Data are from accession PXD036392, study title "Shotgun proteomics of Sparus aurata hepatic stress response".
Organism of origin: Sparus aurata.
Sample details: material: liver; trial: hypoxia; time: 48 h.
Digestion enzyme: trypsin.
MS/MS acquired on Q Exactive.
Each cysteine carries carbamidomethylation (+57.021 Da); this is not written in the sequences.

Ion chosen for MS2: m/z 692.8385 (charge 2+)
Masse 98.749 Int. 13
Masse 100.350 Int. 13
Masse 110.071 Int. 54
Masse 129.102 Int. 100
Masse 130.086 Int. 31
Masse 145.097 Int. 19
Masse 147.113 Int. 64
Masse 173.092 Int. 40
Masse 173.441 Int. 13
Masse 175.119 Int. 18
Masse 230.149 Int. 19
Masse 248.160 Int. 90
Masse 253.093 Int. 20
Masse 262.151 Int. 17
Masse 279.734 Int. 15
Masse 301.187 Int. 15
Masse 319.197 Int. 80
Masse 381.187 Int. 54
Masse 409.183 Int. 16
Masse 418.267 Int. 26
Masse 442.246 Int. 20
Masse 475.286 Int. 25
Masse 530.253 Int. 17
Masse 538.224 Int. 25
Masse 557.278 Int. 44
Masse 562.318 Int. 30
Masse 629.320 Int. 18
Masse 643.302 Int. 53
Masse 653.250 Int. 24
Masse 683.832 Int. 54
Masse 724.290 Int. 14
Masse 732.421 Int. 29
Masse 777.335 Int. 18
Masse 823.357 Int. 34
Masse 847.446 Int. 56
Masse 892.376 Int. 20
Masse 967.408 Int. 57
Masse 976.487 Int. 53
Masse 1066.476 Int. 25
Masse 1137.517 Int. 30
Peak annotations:
ion	m/z
y1	147.113
y2	248.160
y3	319.197
y4	418.267
y5	475.286
y6	562.318
y8	732.421
y9	847.446
y10	976.487
y11++	557.278
y13++	643.302
b4	409.183
b5	538.224
b6	653.250
b8	823.357
b10	967.408
b11	1066.476
b12	1137.517
y1-NH3	130.086
y2-H2O	230.149
y3-H2O	301.187
b9-H2O	892.376
a2	129.102
a4	381.187
p-H2O++	683.832
AT-CO internal	145.097
AT internal	173.092
DH internal	253.093
Imm-H	110.071
Top candidate: VGDHEDGLSGVATK (99%)
Formula: C57H93N17O23
Calculated mass: 1383.6630 Da
Share of listed intensity explained: 87%
Backbone bonds with an ion: 11 of 13
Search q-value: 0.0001
From protein: Starch-binding domain-containing protein 1 (stbd1, A0A671W389)
Protein positions: 466-479
Protein's organism: Sparus aurata